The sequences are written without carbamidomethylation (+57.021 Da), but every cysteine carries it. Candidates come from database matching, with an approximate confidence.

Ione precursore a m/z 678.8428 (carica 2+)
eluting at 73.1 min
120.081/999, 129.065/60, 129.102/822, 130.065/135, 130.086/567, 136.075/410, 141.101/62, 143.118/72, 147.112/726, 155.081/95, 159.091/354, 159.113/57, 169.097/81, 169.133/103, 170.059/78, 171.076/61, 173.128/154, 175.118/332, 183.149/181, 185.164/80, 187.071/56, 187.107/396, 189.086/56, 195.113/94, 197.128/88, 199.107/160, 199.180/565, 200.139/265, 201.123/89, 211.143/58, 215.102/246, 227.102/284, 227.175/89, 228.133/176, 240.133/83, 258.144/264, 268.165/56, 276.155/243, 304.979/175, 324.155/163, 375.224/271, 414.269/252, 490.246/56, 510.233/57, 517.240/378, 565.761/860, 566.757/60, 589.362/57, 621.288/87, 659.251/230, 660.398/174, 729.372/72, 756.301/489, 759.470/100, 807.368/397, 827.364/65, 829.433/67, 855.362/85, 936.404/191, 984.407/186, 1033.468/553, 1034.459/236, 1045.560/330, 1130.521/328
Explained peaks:
147.112 y1
276.155 y2
375.224 y3
490.246 y4
621.288 y5
807.368 y6
936.404 y7
1033.468 y8
517.240 y8^2+
1130.521 y9
565.761 y9^2+
227.175 b2
129.102 y1-H2O
130.086 y1-NH3
258.144 y2-H2O
199.180 a2
183.149 LP-CO internal
187.107 DV-CO internal
195.113 PP internal
199.107 PE-CO internal
211.143 LP internal
215.102 DV internal
227.102 PE internal
324.155 PPE internal
510.233 PPEW internal
659.251 PEWMD internal
756.301 PPEWMD internal
159.091 W immonium
Call: LLPPEWMDVEK
Match confidence: 0.99
Modifications: none
Elemental formula: C63H97N13O18S
Theoretical neutral mass: 1355.6795 Da
Explained intensity: 62%
Cleavages seen: 9 of 10
Species: Mus musculus
Precursor neutral mass: 1355.671 Da

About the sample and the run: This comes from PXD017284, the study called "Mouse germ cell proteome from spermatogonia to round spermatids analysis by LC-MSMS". organism=Mus musculus. Recorded for this sample: material: male germ cells; fraction: fraction 2. Cleavage enzyme: trypsin. Fragmentation by HCD; spectra measured on Q Exactive HF.